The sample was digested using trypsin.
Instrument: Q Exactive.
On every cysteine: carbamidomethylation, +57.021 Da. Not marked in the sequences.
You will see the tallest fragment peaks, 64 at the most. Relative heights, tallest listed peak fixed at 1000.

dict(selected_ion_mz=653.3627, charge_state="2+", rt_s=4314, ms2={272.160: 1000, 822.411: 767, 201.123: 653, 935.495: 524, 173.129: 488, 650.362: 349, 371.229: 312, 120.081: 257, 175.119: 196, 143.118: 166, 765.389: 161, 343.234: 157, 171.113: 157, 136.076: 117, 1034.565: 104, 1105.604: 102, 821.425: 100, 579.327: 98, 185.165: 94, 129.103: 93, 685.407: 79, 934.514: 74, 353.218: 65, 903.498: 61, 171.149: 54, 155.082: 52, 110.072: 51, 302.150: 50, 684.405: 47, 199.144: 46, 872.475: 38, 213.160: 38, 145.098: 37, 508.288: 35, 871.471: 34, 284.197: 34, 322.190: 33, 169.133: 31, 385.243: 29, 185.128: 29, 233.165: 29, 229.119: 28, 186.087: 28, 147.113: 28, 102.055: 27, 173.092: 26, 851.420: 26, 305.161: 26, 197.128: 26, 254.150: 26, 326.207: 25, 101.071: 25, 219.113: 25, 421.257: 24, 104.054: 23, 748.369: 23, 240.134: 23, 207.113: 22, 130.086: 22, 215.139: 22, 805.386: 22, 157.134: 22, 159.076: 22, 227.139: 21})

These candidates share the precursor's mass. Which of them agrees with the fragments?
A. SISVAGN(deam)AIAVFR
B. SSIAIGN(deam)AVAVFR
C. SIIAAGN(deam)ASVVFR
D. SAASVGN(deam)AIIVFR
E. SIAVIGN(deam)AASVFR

Answer: E

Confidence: 0.99
Peak assignments: {"272.160": "b3", "822.411": "y8", "201.123": "b2", "935.495": "y9", "173.129": "a2", "650.362": "y6", "371.229": "b4", "120.081": "imm F", "175.119": "y1", "143.118": "internal AV-CO", "765.389": "y7", "343.234": "a4", "171.113": "internal AV", "1034.565": "y10", "1105.604": "y11", "579.327": "y5", "185.165": "internal VI-CO", "353.218": "b4-H2O", "213.160": "internal VI", "508.288": "y4", "284.197": "internal IAV", "322.190": "y2", "185.128": "internal IA", "305.161": "y2-NH3", "254.150": "b3-H2O", "421.257": "y3", "748.369": "y7-NH3", "805.386": "y8-NH3", "157.134": "internal IA-CO", "159.076": "internal AS"}